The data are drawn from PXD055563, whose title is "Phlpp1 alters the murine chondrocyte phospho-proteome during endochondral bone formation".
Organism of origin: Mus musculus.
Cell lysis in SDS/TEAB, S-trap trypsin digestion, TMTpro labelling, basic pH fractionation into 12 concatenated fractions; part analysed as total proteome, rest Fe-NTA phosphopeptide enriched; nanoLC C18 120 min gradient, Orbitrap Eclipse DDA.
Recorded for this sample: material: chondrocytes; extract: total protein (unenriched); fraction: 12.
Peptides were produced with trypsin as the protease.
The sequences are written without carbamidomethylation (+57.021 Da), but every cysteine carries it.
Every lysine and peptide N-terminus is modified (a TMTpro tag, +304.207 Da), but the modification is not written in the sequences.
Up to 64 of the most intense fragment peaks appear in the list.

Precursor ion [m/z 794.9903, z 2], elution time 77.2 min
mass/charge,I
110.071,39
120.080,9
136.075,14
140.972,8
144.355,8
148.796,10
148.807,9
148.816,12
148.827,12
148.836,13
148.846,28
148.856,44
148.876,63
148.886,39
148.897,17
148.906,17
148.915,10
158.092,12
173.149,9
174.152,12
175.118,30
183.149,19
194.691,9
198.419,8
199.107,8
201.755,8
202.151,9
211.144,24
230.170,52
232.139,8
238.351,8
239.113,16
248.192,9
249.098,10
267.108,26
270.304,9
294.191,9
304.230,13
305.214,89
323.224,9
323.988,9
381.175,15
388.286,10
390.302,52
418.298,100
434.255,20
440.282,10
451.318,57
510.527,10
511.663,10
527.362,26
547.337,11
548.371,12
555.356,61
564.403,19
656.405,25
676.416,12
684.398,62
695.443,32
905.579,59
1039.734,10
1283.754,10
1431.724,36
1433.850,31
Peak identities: y(1) 451.318; y(2) 564.403; y(3) 695.443; y(5) 905.579; b(1) 418.298; b(2) 555.356; b(3) 684.398; a(1) 390.302; a(2) 527.362; a(3) 656.405; imm H 110.071; whole tag 305.214
Suggested sequence: IHEPIMLK
P(correct): 95%
Next best: none found
Monoisotopic mass: 1587.9668 Da
Intensity explained: 43%